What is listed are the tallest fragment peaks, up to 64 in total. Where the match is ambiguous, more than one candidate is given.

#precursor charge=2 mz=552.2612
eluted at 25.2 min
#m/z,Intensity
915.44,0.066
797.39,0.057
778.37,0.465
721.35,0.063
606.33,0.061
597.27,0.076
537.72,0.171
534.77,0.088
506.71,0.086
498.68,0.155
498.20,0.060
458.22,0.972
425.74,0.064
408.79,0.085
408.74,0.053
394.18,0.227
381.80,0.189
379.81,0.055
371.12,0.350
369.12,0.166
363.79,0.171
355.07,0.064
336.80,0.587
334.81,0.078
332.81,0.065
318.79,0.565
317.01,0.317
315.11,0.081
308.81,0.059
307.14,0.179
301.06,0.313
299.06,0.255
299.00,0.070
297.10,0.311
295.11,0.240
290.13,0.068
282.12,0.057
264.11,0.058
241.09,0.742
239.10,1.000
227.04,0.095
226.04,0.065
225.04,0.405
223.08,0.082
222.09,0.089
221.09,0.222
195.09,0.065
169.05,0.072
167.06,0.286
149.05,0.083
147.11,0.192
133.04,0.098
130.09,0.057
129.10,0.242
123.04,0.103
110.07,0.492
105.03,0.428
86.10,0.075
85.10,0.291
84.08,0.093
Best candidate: STHGDVLSC[Carbamidomethyl]K 0.99
Elemental formula: C44H74N14O17S
Precursor mass error: +0.1 ppm
Bonds covered: 8 of 9
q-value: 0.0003
Precursor neutral mass: 1102.508 Da
Matched peaks: 147.11 = y1; 307.14 = y2; 394.18 = y3; 606.33 = y5; 721.35 = y6; 778.37 = y7; 915.44 = y8; 458.22 = y8^2; 498.20 = b5; 597.27 = b6; 797.39 = b8; 129.10 = y1-18; 130.09 = y1-17; 290.13 = b6-18^2; 84.08 = imm. K-17; 86.10 = imm. L/I; 110.07 = imm. H; 133.04 = imm. C(cam)

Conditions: The study covers Leishmania tarentolae and Trypanosoma cruzi strain CL Brener. Proteins precipitated with ammonium acetate in methanol, trypsin digested, analysed by nanoLC-MS/MS on a Q Exactive Plus with EASY-nLC 1000. Peptides were produced with trypsin as the protease.